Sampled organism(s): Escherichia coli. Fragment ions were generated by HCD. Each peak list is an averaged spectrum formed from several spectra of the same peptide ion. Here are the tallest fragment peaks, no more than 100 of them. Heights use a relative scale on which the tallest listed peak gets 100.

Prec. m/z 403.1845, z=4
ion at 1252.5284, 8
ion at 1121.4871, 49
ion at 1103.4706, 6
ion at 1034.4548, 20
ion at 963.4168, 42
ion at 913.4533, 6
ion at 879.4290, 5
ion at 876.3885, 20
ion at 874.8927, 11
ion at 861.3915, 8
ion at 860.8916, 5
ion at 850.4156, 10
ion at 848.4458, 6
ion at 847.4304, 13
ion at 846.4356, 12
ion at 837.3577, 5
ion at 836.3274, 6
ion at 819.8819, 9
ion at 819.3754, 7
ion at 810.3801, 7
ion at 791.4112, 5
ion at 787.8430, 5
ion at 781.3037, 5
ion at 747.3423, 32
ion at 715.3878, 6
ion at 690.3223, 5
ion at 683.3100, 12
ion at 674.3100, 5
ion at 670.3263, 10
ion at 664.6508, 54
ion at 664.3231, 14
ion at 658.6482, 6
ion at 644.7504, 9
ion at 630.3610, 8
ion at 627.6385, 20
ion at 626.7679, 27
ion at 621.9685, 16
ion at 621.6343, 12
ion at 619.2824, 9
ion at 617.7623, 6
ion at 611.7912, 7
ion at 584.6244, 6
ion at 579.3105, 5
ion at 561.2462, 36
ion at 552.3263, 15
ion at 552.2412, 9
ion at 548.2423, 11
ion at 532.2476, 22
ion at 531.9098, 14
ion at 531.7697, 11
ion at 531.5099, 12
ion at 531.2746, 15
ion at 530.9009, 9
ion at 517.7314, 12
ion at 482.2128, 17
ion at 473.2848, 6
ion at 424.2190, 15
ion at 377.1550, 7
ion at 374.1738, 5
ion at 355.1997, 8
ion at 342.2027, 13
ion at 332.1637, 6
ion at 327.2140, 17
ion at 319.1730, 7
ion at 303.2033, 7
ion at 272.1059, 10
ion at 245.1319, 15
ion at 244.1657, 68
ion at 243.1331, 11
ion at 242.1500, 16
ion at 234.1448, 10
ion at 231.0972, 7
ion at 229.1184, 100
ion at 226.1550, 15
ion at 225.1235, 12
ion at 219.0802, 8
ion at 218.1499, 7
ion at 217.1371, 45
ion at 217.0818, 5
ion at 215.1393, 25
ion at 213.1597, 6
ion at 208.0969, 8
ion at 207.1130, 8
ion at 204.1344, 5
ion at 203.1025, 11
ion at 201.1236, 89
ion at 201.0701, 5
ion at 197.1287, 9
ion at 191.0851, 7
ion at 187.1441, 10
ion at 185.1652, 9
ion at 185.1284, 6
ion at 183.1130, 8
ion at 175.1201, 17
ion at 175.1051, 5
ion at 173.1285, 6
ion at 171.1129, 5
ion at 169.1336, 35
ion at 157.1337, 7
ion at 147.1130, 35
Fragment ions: y1 = 147.1130 | y4 = 424.2190 | y6 = 690.3223 | y7 = 747.3423 | y7++ = 374.1738 | y8 = 876.3885 | y9 = 963.4168 | y9++ = 482.2128 | y10 = 1034.4548 | y10++ = 517.7314 | y11 = 1121.4871 | y11++ = 561.2462 | b2 = 229.1184 | b3 = 342.2027 | y11-H2O = 1103.4706 | y11-H2O++ = 552.2412 | a2 = 201.1236
Sequence: VEIM[Oxidation]SASEGEHGGYK - 0.99
Modifications: oxidation on M4; Chemical formula: C67H104N18O26S; Calculated monoisotopic mass: 1608.7090 Da; Share of listed intensity explained: 35%; Backbone bonds with an ion: 10 of 14; From protein: Peptide chain release factor RF1 (prfA, P0A7I0); Stretches of unproven order: V1-E2, E10-H11, G12-Y14